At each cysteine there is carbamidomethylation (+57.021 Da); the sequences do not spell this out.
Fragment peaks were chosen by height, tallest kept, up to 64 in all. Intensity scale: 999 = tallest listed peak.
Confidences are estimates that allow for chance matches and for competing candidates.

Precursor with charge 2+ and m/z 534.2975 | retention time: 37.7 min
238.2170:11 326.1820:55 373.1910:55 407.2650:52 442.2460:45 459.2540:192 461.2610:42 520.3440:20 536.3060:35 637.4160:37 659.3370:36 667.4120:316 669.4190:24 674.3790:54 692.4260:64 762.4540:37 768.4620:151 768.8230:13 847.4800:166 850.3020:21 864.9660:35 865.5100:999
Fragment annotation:
y3 407.2650
y4 520.3440
y5 667.4120
y6 768.4620
y7 865.5100
internal PTFL 459.2540
Candidate sequences:
1) AMPTFLLFK | 99%
Modifications: none
Formula: C53H82N10O11S
Calculated monoisotopic mass: 1066.5885 Da
Explained intensity: 70%
Protein's organism: Periconia digitata
Stretches of unproven order: A1-M2, L7-K9

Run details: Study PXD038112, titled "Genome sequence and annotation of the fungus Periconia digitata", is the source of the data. The biological material was derived from Periconia digitata. Sample details: strain: Y3 (CNCM I-4278); material: mycelium. Digestion was done with trypsin. The instrument in this experiment was timsTOF Pro.